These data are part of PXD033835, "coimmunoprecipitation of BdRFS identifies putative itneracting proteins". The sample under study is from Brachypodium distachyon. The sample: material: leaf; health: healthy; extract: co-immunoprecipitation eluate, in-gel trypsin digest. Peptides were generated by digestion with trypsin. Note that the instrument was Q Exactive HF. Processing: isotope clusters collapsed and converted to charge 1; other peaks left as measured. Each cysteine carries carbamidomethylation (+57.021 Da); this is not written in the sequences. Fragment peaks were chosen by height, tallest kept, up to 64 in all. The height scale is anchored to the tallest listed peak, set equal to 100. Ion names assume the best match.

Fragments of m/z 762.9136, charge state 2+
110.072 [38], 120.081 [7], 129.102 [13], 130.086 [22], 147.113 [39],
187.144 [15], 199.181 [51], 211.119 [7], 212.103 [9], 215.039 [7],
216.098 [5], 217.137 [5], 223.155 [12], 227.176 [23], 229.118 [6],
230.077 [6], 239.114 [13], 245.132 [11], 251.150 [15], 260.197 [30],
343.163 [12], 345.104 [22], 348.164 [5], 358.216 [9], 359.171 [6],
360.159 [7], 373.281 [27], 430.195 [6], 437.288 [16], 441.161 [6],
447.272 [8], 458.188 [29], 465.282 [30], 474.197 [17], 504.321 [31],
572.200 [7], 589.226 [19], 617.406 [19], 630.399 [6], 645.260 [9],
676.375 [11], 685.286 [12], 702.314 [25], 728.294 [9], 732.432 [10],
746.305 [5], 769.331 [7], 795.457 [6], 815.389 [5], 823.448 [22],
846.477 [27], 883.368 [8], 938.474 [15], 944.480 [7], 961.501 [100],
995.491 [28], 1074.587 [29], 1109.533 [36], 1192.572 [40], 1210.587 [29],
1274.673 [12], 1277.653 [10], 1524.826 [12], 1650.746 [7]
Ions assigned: H immonium at 110.072; b2 at 251.150; y12 at 1274.673; parent at 1524.826; a2 at 223.155; y6 at 630.399; b3-H2O at 348.164
What it could be:
* HLDMAVLDGSVVRL, about even, 45%